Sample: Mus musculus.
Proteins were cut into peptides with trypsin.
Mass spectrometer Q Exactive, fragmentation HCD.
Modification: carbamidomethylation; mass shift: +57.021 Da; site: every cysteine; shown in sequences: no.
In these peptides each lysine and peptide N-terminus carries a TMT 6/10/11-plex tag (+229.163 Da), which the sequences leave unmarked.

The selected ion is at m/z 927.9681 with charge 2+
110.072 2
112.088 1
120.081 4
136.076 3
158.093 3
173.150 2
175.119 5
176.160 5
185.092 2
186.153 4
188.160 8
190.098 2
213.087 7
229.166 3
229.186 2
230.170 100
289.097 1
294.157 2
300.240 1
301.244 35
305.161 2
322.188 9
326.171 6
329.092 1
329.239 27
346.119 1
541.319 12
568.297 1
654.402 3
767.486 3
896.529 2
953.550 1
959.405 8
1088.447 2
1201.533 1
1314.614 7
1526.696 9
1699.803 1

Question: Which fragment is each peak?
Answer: y1 +R at 175.119; y2 +F at 322.188; y7 at 959.405; y8 +E at 1088.447; y9 +L at 1201.533; y10 +L at 1314.614; y12 +PD at 1526.696; b1 +V at 329.239; b3 +PD at 541.319; b4 +L at 654.402; b5 +L at 767.486; b6 +E at 896.529; b7 +G at 953.550; y1-NH3 at 158.093; y2-NH3 at 305.161; a1 at 301.244; int(PD-CO) at 185.092; int(PD) at 213.087; int(CQ) at 289.097; int(PDL) at 326.171; int(GCQ) at 346.119; int(PDLLE) at 568.297; imm(R-NH3) at 112.088; imm(F) at 120.081; imm(Y) at 136.076; tag ion at 230.170

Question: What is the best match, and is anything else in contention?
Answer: VPDLLEGCQYEFR
Match confidence: near certain, 99%

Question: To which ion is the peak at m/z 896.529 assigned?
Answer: The ion b6 accounts for m/z 896.529: the first 6 residues (VPDLLE), charge 1+.

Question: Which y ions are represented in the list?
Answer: y1, y2, y7, y8, y9, y10 and y12.

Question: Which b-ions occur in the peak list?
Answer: b1, b3, b4, b5, b6 and b7.